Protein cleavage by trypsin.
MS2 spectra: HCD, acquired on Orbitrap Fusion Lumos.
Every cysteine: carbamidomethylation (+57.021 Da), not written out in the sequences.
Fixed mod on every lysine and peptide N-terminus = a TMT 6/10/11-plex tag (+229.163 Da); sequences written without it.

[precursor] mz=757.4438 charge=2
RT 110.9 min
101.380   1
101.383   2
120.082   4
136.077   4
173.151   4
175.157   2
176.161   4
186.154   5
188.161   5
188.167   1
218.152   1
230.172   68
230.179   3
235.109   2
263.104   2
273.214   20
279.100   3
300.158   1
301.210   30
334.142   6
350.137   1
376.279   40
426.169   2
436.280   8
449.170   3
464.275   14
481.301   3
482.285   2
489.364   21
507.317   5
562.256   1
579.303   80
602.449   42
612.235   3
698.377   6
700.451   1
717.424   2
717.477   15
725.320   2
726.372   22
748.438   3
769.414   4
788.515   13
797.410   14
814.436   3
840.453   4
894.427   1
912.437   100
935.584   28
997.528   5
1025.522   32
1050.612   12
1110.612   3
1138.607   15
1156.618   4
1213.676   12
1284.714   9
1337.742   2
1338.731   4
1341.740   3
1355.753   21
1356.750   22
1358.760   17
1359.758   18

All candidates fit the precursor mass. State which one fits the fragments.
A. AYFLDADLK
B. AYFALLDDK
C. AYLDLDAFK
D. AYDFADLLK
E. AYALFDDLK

Choice D (AYDFADLLK). Matches among the b and y ions: 8 for A, 6 for B, 6 for C, 16 for D and 8 for E.

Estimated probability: 0.99
Marked peaks: 912.437 b6; 579.303 b3; 230.172 cleaved tag; 602.449 y3; 376.279 y1; 1025.522 b7; 301.210 b1; 935.584 y6; 726.372 b4; 489.364 y2; 273.214 a1; 717.477 y4; 1138.607 b8; 797.410 b5; 464.275 b2; 788.515 y5; 1213.676 y8; 1050.612 y7; 436.280 a2; 698.377 a4; 334.142 internal DFA; 997.528 a7; 136.077 imm. Y; 769.414 a5; 120.082 imm. F; 748.438 precursor-H2O 2+; 449.170 internal DFAD; 1110.612 a8; 279.100 internal YD; 235.109 internal DF-CO; 263.104 internal DF; 426.169 internal YDF; 700.451 y4-NH3; 894.427 b6-H2O; 300.158 internal ADL